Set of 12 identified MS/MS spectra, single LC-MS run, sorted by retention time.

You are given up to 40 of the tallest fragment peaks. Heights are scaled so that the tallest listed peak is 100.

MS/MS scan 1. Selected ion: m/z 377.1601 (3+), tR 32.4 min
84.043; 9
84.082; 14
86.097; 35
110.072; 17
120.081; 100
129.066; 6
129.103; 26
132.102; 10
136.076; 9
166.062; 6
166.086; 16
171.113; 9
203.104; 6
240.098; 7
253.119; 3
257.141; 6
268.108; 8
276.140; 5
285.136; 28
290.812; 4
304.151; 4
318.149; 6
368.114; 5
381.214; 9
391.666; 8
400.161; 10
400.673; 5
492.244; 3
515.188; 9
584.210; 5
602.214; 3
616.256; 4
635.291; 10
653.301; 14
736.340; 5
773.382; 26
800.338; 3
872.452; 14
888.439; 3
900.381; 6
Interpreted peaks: 166.086 [y1]; 253.119 [y2]; 381.214 [y3]; 285.136 [b2]; 400.161 [b3]; 515.188 [b4]; 602.214 [b5]; 584.210 [b5-H2O]; 900.381 [b8-CH4SO]; 257.141 [a2]; 276.140 [internal M[Oxidation]K]; 84.082 [imm(K-NH3)]; 110.072 [imm(H)]; 120.081 [imm(F)]
Peptide matches:
1) FHDDSM[Oxidation]KSF, high
PTMs: oxidation on M6 | Calculated monoisotopic mass: 1128.4546 Da | Error: +3.4 ppm | Intensity explained: 49% | Bonds covered: 7 of 8

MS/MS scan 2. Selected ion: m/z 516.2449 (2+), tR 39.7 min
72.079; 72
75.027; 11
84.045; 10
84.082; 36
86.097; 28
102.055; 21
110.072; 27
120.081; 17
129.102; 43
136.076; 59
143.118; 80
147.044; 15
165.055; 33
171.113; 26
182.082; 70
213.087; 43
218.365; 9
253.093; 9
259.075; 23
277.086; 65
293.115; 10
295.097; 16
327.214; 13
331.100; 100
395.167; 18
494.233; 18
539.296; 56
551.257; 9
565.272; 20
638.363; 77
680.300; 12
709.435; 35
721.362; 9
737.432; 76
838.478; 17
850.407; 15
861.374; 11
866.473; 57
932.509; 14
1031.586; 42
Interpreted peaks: 182.082 [y1]; 861.374 [y8]; 171.113 [b2]; 565.272 [b6]; 721.362 [b8]; 850.407 [b9]; 293.115 [y2-H2O]; 143.118 [a2]; 395.167 [internal AAHD]; 72.079 [imm(V)]; 84.045 [imm(E-H2O)]; 102.055 [imm(E)]; 110.072 [imm(H)]; 136.076 [imm(Y)]
Peptide matches:
1) AVAAHDVGEY, fairly high
PTMs: none | Calculated monoisotopic mass: 1030.4720 Da | Error: +3.2 ppm | Intensity explained: 34% | Bonds covered: 4 of 9

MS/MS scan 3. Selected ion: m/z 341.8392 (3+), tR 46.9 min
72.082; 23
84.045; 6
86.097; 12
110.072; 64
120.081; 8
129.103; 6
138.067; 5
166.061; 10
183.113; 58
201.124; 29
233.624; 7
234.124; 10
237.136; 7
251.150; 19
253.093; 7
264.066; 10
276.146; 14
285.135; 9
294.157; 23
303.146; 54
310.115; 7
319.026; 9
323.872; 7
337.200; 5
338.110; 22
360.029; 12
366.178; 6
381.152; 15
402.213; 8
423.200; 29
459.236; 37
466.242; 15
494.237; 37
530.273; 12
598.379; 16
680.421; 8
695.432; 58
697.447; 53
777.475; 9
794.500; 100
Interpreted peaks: 303.146 [y2]; 402.213 [y3]; 459.236 [y4]; 530.273 [y5]; 251.150 [b2]; 366.178 [b3]; 423.200 [b4]; 494.237 [b5]; 285.135 [y2-H2O]; 466.242 [a5]; 294.157 [internal GVH]; 310.115 [internal HDG]; 381.152 [internal HDGA]; 72.082 [imm(V)]; 86.097 [imm(L/I)]; 110.072 [imm(H)]; 120.081 [imm(F)]
Peptide matches:
1) IHDGAAGVHF, high
PTMs: none | Calculated monoisotopic mass: 1022.4934 Da | Error: +2.3 ppm | Intensity explained: 45% | Bonds covered: 7 of 9

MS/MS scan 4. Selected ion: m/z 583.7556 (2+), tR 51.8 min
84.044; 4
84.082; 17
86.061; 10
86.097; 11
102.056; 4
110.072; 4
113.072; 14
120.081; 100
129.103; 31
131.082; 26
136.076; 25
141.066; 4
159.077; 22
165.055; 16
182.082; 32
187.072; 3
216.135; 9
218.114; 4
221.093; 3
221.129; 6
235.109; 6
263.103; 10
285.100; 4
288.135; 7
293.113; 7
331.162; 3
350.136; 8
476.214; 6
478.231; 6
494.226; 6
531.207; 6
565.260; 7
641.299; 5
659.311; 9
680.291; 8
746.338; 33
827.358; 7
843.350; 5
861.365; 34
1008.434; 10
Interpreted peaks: 182.082 [y1]; 531.207 [y4]; 659.311 [y5]; 746.338 [y6]; 861.365 [y7]; 1008.434 [y8]; 159.077 [b2]; 293.113 [y2-H2O]; 350.136 [y3-H2O]; 641.299 [y5-H2O]; 843.350 [y7-H2O]; 141.066 [b2-H2O]; 288.135 [b3-H2O]; 131.082 [a2]; 187.072 [internal GE]; 216.135 [internal SK]; 221.093 [internal YG]; 235.109 [internal FD-CO]; 263.103 [internal FD]; 331.162 [internal DSK]; 478.231 [internal FDSK]; 494.226 [internal DSKY]; 84.044 [imm(E-H2O)]; 84.082 [imm(K-NH3)]; 102.056 [imm(E)]; 120.081 [imm(F)]; 136.076 [imm(Y)]
Peptide matches:
1) GTFDSKYGEY, high
PTMs: none | Calculated monoisotopic mass: 1165.4928 Da | Error: +3.3 ppm | Intensity explained: 76% | Bonds covered: 6 of 9

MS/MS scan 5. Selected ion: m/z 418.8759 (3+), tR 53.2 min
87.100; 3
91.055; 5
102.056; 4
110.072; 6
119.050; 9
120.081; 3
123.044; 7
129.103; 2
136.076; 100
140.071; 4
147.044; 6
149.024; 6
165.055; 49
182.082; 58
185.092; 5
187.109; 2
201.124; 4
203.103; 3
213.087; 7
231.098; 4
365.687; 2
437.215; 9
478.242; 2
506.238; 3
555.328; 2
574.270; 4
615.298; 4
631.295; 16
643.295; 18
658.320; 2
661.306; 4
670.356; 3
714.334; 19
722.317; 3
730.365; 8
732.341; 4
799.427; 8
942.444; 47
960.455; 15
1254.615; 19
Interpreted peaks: 182.082 [y1]; 631.295 [b5]; 960.455 [b8]; 942.444 [b8-H2O]; 1254.615 [precursor]; 201.124 [internal IS]; 102.056 [imm(E)]; 110.072 [imm(H)]; 136.076 [imm(Y)]
Peptide matches:
1) SSRYHISELY, fairly high
PTMs: none | Calculated monoisotopic mass: 1253.6041 Da | Error: +1.4 ppm | Intensity explained: 56% | Bonds covered: 3 of 9

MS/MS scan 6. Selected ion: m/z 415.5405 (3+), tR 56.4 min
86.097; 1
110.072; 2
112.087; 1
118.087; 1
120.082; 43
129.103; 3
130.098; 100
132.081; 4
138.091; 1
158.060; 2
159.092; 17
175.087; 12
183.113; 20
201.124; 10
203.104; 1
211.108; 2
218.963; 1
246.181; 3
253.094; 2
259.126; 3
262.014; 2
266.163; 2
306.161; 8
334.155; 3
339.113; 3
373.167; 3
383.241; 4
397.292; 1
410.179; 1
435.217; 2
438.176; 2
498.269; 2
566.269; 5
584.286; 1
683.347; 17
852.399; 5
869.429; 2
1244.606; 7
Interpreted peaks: 118.087 [y1]; 246.181 [y2]; 383.241 [y3]; 498.269 [y4]; 683.347 [y6]; 869.429 [y7]; 435.217 [y7++]; 852.399 [y7-NH3]; 211.108 [b2-H2O]; 201.124 [a2]; 1244.606 [precursor]; 438.176 [internal GQDH]; 110.072 [imm(H)]; 120.082 [imm(F)]; 159.092 [imm(W)]
Peptide matches:
1) EVFWGQDHKV, high
PTMs: none | Calculated monoisotopic mass: 1243.5986 Da | Error: +0.9 ppm | Intensity explained: 40% | Bonds covered: 6 of 9

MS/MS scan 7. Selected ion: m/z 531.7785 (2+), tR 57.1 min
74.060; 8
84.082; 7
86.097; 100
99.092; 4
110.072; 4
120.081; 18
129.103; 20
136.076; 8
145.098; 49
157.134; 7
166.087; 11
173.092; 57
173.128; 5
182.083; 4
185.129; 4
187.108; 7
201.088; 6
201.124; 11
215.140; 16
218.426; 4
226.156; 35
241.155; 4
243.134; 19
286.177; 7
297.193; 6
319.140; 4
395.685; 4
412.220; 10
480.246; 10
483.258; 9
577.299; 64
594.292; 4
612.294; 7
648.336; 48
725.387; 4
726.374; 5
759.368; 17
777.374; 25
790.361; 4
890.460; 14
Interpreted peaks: 166.087 [y1]; 480.246 [y4]; 577.299 [y5]; 648.336 [y6]; 777.374 [y7]; 890.460 [y8]; 173.092 [b2]; 286.177 [b3]; 759.368 [y7-H2O]; 74.060 [a1]; 145.098 [a2]; 157.134 [internal AI-CO]; 185.129 [internal AI]; 201.088 [internal EA]; 215.140 [internal IE-CO]; 226.156 [internal PK]; 243.134 [internal IE]; 297.193 [internal APK]; 412.220 [internal PKGE]; 84.082 [imm(K-NH3)]; 86.097 [imm(L/I)]; 120.081 [imm(F)]
Peptide matches:
1) TAIEAPKGEF, high
PTMs: none | Calculated monoisotopic mass: 1061.5393 Da | Error: +2.9 ppm | Intensity explained: 83% | Bonds covered: 6 of 9

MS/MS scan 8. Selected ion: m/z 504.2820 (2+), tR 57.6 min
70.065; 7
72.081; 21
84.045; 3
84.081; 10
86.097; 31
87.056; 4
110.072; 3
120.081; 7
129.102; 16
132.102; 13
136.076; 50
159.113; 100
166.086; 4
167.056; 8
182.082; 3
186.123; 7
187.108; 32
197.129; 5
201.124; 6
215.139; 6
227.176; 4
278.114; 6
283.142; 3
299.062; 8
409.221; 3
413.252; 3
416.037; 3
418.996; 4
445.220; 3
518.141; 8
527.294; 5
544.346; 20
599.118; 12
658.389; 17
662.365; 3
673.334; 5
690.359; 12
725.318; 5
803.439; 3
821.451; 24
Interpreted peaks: 132.102 [y1]; 544.346 [y6]; 658.389 [y7]; 821.451 [y8]; 187.108 [b2]; 227.176 [y2-H2O]; 159.113 [a2]; 186.123 [internal GK]; 278.114 [internal YN]; 72.081 [imm(V)]; 84.081 [imm(K-NH3)]; 86.097 [imm(L/I)]; 87.056 [imm(N)]; 136.076 [imm(Y)]
Peptide matches:
1) SVYNGKGGLI, fairly high
PTMs: none | Calculated monoisotopic mass: 1006.5447 Da | Error: +4.7 ppm | Intensity explained: 70% | Bonds covered: 4 of 9

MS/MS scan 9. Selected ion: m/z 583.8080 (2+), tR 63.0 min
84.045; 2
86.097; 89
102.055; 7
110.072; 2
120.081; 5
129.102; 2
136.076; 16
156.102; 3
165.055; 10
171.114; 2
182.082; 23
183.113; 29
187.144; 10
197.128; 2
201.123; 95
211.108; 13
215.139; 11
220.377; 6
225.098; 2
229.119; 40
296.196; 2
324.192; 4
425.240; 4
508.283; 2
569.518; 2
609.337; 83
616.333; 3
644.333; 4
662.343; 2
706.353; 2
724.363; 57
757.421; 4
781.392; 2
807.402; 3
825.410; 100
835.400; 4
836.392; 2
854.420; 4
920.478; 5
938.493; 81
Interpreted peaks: 182.082 [y1]; 508.283 [y4]; 609.337 [y5]; 724.363 [y6]; 825.410 [y7]; 938.493 [y8]; 229.119 [b2]; 706.353 [y6-H2O]; 807.402 [y7-H2O]; 920.478 [y8-H2O]; 211.108 [b2-H2O]; 324.192 [b3-H2O]; 425.240 [b4-H2O]; 102.055 [a1]; 201.123 [a2]; 171.114 [internal GL]; 187.144 [internal LT-CO]; 197.128 [internal LT-H2O]; 215.139 [internal LT]; 84.045 [imm(E-H2O)]; 86.097 [imm(L/I)]; 136.076 [imm(Y)]
Peptide matches:
1) EVLTDTRGLY, high
PTMs: none | Calculated monoisotopic mass: 1165.5979 Da | Error: +3.0 ppm | Intensity explained: 88% | Bonds covered: 6 of 9

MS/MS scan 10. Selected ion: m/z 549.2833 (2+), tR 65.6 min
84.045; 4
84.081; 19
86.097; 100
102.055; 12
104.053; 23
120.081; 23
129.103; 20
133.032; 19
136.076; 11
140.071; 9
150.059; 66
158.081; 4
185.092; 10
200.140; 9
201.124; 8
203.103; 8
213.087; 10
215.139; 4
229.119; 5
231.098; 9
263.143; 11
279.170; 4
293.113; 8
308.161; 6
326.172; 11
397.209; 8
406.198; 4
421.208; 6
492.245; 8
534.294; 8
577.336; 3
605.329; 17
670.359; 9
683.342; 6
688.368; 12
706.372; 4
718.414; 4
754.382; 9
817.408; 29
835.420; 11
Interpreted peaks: 150.059 [y1]; 263.143 [y2]; 683.342 [y5]; 754.382 [y6]; 231.098 [b2]; 706.372 [b6]; 835.420 [b7]; 213.087 [b2-H2O]; 326.172 [b3-H2O]; 397.209 [b4-H2O]; 688.368 [b6-H2O]; 817.408 [b7-H2O]; 102.055 [a1]; 203.103 [a2]; 200.140 [internal AK]; 215.139 [internal TI]; 293.113 [internal YE]; 406.198 [internal YEI]; 421.208 [internal KYE]; 492.245 [internal AKYE]; 534.294 [internal KYEI]; 84.045 [imm(E-H2O)]; 84.081 [imm(K-NH3)]; 86.097 [imm(L/I)]; 104.053 [imm(M)]; 136.076 [imm(Y)]
Peptide matches:
1) ETIAKYEIM, high
PTMs: none | Calculated monoisotopic mass: 1096.5474 Da | Error: +4.2 ppm | Intensity explained: 74% | Bonds covered: 6 of 8

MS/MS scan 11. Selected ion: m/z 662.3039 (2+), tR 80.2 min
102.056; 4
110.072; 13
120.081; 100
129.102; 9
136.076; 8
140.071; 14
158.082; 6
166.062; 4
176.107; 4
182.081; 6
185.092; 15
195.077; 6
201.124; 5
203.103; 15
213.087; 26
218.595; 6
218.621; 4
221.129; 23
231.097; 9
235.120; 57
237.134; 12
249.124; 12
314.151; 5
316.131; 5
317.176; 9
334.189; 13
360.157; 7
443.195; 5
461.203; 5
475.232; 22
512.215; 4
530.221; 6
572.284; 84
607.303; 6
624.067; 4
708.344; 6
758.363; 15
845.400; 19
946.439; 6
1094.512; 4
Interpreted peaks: 182.081 [y1]; 475.232 [y4]; 572.284 [y5]; 758.363 [y6]; 845.400 [y7]; 946.439 [y8]; 231.097 [b2]; 213.087 [b2-H2O]; 360.157 [b3-H2O]; 461.203 [b4-H2O]; 102.056 [a1]; 203.103 [a2]; 221.129 [internal TF-CO]; 235.120 [internal PH]; 237.134 [internal HV]; 249.124 [internal TF]; 334.189 [internal PHV]; 110.072 [imm(H)]; 120.081 [imm(F)]; 136.076 [imm(Y)]
Peptide matches:
1) ETFTSWPHVGY, high
PTMs: none | Calculated monoisotopic mass: 1322.5932 Da | Error: +0.1 ppm | Intensity explained: 78% | Bonds covered: 7 of 10

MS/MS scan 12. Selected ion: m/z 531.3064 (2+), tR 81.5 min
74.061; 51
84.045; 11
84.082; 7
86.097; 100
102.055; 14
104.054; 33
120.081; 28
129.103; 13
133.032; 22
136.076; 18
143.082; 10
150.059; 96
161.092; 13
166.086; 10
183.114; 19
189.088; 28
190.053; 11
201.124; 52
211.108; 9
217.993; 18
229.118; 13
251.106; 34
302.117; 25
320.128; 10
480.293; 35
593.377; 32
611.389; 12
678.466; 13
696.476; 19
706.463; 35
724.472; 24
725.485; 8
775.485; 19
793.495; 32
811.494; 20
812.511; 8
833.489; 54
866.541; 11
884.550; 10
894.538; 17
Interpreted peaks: 150.059 [y1]; 251.106 [y2]; 833.489 [y7]; 229.118 [b2]; 611.389 [b5]; 724.472 [b6]; 320.128 [y3-H2O]; 211.108 [b2-H2O]; 480.293 [b4-H2O]; 593.377 [b5-H2O]; 706.463 [b6-H2O]; 793.495 [b7-H2O]; 894.538 [b8-H2O]; 102.055 [a1]; 201.124 [a2]; 696.476 [a6]; 161.092 [internal ST-CO]; 189.088 [internal ST]; 74.061 [imm(T)]; 84.045 [imm(E-H2O)]; 86.097 [imm(L/I)]; 104.054 [imm(M)]
Peptide matches:
1) EVIRILSTM, high
PTMs: none | Calculated monoisotopic mass: 1060.5951 Da | Error: +3.0 ppm | Intensity explained: 73% | Bonds covered: 5 of 8

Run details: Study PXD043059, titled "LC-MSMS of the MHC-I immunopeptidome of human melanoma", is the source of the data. The sample was prepared from Homo sapiens. Sample conditions: extract: MHC class I immunoprecipitated peptides. Was there a digestion step? No, the peptides were measured without protease treatment. Recorded on orbitrap.